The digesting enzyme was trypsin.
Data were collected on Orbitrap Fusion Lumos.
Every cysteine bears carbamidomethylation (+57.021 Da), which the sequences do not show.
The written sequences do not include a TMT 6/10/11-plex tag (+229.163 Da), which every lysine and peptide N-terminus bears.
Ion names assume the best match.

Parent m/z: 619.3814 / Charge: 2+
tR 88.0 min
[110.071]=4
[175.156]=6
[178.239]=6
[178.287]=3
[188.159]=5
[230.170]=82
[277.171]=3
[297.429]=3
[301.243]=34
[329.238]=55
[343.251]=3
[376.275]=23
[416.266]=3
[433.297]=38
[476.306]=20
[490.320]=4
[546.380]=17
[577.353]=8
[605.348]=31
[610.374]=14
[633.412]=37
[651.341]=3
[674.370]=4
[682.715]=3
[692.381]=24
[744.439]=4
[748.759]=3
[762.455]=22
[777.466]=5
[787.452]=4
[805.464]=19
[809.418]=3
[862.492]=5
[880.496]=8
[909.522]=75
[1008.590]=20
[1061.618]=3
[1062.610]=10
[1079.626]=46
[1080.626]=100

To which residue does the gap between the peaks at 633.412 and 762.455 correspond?
Gap 129.043: glutamate (E), residue mass 129.043.

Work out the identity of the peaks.
376.28: y1 +K
433.30: y2 +G
546.38: y3 +I
633.41: y4 +S
762.46: y5 +E
909.52: y6 +F
329.24: b1 +V
476.31: b2 +F
605.35: b3 +E
692.38: b4 +S
805.46: b5 +I
862.49: b6 +G
416.27: y2-NH3
744.44: y5-H2O
674.37: b4-H2O
787.45: b5-H2O
301.24: a1
577.35: a3
777.47: a5
610.37: parent-H2O(2+)
230.17: intact tag

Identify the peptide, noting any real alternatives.
VFESIGK (99%)

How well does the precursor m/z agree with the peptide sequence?
A theoretical m/z of 619.3815 puts the error at -0.1 ppm.

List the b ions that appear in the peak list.
b1, b2, b3, b4, b5 and b6.

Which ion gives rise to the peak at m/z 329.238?
Ion b1 is the peak at m/z 329.238: the first residue (V), charge 1+.

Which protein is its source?
Prohibitin (PHB, A8WA76), residues 5 to 11.